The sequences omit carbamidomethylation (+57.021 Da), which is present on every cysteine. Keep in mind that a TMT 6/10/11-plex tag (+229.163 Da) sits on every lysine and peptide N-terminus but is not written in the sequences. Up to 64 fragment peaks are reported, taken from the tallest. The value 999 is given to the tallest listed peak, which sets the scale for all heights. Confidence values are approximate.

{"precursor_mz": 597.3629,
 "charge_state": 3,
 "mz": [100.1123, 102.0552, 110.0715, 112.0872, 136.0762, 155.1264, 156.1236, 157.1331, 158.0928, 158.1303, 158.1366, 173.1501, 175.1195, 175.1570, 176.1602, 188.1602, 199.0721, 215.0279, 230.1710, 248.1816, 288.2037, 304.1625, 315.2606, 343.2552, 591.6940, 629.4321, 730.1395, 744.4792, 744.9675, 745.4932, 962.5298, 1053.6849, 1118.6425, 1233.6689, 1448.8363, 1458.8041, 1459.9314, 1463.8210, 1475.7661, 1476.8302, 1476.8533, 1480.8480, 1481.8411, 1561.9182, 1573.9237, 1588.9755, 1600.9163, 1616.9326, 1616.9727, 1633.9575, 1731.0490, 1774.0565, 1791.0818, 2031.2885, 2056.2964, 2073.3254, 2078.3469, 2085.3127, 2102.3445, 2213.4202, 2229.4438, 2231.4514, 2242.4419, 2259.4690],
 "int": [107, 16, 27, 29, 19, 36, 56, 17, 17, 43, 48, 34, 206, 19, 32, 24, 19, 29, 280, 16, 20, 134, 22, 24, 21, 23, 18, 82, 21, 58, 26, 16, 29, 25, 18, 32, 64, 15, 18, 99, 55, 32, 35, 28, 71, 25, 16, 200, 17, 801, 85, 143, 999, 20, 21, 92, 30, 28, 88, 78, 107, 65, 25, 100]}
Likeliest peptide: IKENKGEER (good)
PTMs: only the fixed ones
Formula: C69[13C]12H139N18[15N]3O23
Calculated mass: 1789.0666 Da
Intensity explained: 15%
Cleavages seen: 3 of 8
Protein match: Hexokinase-2 (HK2, P52789)
Protein positions: 397-405
Order not fixed by the main ion series: K2-E7
Ion assignments:
230.17,intact tag
175.12,y1
304.16,y2
112.09,imm. R-NH3
343.26,b1
315.26,a1
591.69,p-NH3³⁺
158.09,y1-NH3
102.06,imm. E

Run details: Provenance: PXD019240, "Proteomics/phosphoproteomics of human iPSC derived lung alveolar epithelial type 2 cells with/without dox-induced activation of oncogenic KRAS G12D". Biological source: Homo sapiens. Experimental condition: strain: iPSC line with NKX2-1 GFP and SFTPC tdTomato reporters; material: iPSC-derived alveolar epithelial type 2 cells; genotype: doxycycline-inducible KRAS G12D in AAVS1; extract: whole proteome; tmt mix: doxycycline vs vehicle. Digested with trypsin. For these measurements the instrument was Q Exactive HF-X. Charge deconvolution was applied to those fragments whose charge was readable.